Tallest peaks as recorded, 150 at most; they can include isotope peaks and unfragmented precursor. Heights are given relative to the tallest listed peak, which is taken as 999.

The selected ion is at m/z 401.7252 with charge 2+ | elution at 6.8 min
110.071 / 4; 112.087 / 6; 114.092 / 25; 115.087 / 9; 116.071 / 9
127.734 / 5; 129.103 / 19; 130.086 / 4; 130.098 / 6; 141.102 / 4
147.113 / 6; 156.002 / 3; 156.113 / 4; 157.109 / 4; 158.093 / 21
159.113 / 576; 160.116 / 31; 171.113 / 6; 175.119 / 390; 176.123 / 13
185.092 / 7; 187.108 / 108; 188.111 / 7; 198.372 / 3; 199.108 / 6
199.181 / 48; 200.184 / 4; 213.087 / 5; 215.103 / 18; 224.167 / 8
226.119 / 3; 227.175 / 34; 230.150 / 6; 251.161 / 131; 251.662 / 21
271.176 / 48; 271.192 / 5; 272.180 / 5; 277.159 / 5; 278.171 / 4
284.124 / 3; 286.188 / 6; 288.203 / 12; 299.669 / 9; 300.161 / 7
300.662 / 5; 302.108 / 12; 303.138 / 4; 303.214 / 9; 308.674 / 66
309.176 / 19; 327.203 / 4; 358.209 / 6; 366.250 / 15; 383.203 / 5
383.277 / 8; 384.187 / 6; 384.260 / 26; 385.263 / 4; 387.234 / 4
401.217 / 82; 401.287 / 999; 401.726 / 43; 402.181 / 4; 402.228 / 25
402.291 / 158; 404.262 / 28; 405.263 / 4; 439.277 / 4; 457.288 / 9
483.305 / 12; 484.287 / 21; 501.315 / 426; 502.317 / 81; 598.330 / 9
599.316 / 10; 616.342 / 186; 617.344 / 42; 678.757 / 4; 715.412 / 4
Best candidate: SVDPTKR (confidence 0.99)
Theoretical neutral mass: 801.4345 Da; Mass error: +1.7 ppm; Cleavages seen: 6 of 6; Observed mass: 801.436 Da; Residues the ladder does not order: none
Ions assigned: 112.087 = Imm-R-NH3 | 157.109 = y1-H2O | 158.093 = y1-NH3 | 159.113 = a2 | 160.116 = a2 iso1 | 171.113 = int PT-CO | 175.119 = y1 | 176.123 = y1 iso1 | 185.092 = int DP-CO | 187.108 = b2 | 188.111 = b2 iso1 | 199.108 = int PT | 213.087 = int DP | 215.103 = int VD | 230.150 = int TK | 251.161 = y4++ | 251.662 = y4++ iso1 | 284.124 = b3-H2O | 286.188 = y2-NH3 | 299.669 = y5-H2O++ | 300.161 = y5-NH3++ | 300.662 = y5-NH3++ iso1 | 303.214 = y2 | 308.674 = y5++ | 309.176 = y5++ iso1 | 327.203 = int PTK | 358.209 = y6++ | 387.234 = y3-NH3 | 401.726 = parent++ | 402.228 = parent++ iso1 | 404.262 = y3 | 405.263 = y3 iso1 | 483.305 = y4-H2O | 484.287 = y4-NH3 | 501.315 = y4 | 502.317 = y4 iso1 | 598.330 = y5-H2O | 599.316 = y5-NH3 | 616.342 = y5 | 617.344 = y5 iso1 | 715.412 = y6

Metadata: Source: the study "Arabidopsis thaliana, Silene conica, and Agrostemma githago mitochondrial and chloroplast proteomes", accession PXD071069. The proteins underwent trypsin digestion. Peptides were fragmented with HCD and the spectra were recorded on Q Exactive HF.